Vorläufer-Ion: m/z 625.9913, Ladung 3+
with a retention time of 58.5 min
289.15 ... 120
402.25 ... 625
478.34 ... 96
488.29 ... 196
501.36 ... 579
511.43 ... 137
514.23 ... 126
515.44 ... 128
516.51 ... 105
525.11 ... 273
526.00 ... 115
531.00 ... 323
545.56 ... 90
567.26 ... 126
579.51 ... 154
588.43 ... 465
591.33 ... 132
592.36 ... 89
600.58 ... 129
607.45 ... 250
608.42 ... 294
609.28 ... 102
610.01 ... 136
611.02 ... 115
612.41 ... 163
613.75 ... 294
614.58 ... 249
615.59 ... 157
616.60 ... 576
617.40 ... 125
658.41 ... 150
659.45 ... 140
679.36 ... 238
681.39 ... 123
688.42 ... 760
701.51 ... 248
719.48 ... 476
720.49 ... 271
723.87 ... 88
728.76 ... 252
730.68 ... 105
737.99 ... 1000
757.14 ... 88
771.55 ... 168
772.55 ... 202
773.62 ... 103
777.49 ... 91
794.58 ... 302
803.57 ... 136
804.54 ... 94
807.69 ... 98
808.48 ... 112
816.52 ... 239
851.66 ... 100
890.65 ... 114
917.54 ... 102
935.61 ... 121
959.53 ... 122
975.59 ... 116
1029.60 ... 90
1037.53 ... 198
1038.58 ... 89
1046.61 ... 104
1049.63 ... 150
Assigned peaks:
* 737.99 = b13 2+
* 688.42 = b12 2+
* 402.25 = y3
* 501.36 = y4
* 588.43 = b10 2+
* 531.00 = b9 2+
* 794.58 = b14 2+
* 701.51 = y6
* 816.52 = y7
* 612.41 = y5-H2O
* 511.43 = b4
* 959.53 = b8
* 289.15 = y2
* 808.48 = y14 2+
* 917.54 = y8
* 851.66 = b15 2+
Putative peptide: LFLHYGDLTDAEVINR (secure)
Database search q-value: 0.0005
Observed mass: 1874.952 Da
Stretches of unproven order: L1-F2, L3-H4, Y5-L8, A11-E12

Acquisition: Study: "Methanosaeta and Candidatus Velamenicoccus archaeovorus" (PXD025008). Protease: trypsin. MS2 spectra: CID, acquired on LTQ Orbitrap Velos. MS2 resolution: low (0.5 m/z tolerance).